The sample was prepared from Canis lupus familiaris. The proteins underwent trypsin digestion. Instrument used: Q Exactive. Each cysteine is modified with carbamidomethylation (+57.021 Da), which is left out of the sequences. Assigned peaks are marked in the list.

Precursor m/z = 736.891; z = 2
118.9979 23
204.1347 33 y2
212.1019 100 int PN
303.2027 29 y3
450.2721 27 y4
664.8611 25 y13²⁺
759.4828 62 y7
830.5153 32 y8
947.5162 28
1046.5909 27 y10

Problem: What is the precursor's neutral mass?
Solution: In daltons, 1471.767, from (m/z − 1.00728) × 2.

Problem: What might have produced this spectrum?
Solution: GSPNASEAPLVFVGK
P(correct): 0.99

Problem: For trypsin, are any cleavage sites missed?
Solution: No site was missed.